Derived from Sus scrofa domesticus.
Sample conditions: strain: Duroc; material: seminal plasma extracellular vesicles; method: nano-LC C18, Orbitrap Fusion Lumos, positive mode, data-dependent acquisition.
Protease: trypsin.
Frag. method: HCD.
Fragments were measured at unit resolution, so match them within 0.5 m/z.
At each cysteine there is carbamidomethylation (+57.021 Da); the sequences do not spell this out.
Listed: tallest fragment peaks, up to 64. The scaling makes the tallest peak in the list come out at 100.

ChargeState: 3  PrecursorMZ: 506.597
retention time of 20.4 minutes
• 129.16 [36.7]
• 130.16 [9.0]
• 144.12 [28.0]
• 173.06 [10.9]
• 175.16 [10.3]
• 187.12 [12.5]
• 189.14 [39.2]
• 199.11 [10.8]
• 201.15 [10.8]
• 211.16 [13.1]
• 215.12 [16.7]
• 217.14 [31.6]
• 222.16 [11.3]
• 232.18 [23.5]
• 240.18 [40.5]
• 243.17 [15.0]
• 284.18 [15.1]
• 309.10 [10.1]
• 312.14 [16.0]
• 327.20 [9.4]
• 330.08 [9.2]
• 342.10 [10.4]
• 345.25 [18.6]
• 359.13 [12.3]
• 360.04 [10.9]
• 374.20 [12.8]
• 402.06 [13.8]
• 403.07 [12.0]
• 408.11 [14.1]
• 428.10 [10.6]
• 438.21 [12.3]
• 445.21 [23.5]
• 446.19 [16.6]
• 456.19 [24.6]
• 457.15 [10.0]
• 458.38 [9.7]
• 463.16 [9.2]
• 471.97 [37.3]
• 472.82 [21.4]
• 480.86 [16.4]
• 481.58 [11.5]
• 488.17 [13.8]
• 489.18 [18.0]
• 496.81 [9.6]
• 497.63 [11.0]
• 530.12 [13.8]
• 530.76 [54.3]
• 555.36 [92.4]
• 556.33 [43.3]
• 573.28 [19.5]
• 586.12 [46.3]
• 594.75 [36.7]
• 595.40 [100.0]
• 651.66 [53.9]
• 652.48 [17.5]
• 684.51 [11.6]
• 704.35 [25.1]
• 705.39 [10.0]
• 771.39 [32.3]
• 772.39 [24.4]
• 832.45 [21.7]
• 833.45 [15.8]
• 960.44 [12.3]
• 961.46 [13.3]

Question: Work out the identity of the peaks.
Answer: 175.16 = y1, 189.14 = a2, 217.14 = b2, 312.14 = b3-H2O, 330.08 = b3, 374.20 = y3, 445.21 = y4, 480.86 = y8++, 530.76 = y9++, 555.36 = y5-H2O, 556.33 = y5-H2O isotope, 573.28 = y5, 594.75 = y10++, 651.66 = y11++, 704.35 = y6, 705.39 = y6 isotope, 832.45 = y7, 960.44 = y8

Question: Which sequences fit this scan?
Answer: DTIEVQQMKAQAR
Match confidence: 99%
Runners-up: none

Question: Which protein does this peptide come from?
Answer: Moesin (MSN, P26042), residues 298 to 310 (shared; other genes: 29).

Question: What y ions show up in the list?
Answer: y1, y3, y4, y5, y6, y7, y8, y9, y10 and y11.

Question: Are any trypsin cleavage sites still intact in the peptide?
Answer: Missed after K9; count 1.

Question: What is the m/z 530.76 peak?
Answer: The identity of the m/z 530.76 peak is y9++: the last 9 residues (VQQMKAQAR), charge 2+.